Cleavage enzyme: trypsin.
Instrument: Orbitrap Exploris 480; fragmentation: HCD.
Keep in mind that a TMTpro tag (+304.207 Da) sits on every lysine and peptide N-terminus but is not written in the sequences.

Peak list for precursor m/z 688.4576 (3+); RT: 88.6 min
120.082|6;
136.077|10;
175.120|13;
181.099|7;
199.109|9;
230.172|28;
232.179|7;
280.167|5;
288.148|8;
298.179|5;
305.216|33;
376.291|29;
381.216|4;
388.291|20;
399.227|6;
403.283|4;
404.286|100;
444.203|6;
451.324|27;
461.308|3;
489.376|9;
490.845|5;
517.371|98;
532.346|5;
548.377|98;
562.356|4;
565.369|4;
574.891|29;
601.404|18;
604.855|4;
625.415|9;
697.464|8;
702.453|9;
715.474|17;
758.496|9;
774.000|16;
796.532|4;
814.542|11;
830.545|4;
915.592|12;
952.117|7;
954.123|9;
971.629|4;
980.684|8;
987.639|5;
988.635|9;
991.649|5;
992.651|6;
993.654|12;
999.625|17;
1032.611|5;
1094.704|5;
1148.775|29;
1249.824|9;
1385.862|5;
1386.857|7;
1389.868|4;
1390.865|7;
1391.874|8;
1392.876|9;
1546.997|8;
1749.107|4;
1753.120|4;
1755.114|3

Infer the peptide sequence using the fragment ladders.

Since the precursor at m/z 688.4576 has charge 3+, its neutral mass is 2062.351 Da.

We read the y series from the C-terminus, starting from water plus a proton (19.018):
y1 451.324: +432.306 = K(+304.21)
y2 548.377: +97.053 = P
y3 980.684: +432.307 = K(+304.21)
y5 1148.775: +168.091 = perhaps A + P (order unknown)
y6 1249.824: +101.049 = T
y(n) 1546.997: +297.173 = an unassigned stretch
Spacing between the final y ion and MH+: 516.36 = perhaps L/I + V, after taking off the terminal +304.21 (order unknown)

b series, reading in from the N-terminus, initial value a proton (1.007):
b1 404.286: +403.279 = V with the terminal +304.21
b2 517.371: +113.085 = L/I
b4 715.474: +198.103 = perhaps P + T (order unknown)
b5 814.542: +99.068 = V
b6 915.592: +101.050 = T

From these steps alone: VL<198.103>VT<168.091>KPK. Leu and Ile weigh the same, so both are written L.

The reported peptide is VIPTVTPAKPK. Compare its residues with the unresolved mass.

198.103: PT, 198.100 by calculation
168.091: PA, 168.090 by calculation
Peptide mass: 2062.334 Da (calculated).

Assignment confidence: 99%
Ions assigned: 181.099 is int(PT-18), 199.109 is int(PT), 280.167 is int(PTV-18), 298.179 is int(PTV), 305.216 is tag ion, 376.291 is a1, 399.227 is int(PTVT), 404.286 is b1, 451.324 is y1, 489.376 is a2, 490.845 is y3(2+), 517.371 is b2, 548.377 is y2, 574.891 is y5(2+), 601.404 is int(PAK), 625.415 is y6(2+), 697.464 is b4-18, 702.453 is int(TPAK), 715.474 is b4, 758.496 is b9(2+), 774.000 is y9(2+), 796.532 is b5-18, 814.542 is b5, 830.545 is y10(2+), 915.592 is b6, 980.684 is y3, 1148.775 is y5, 1249.824 is y6, 1546.997 is y9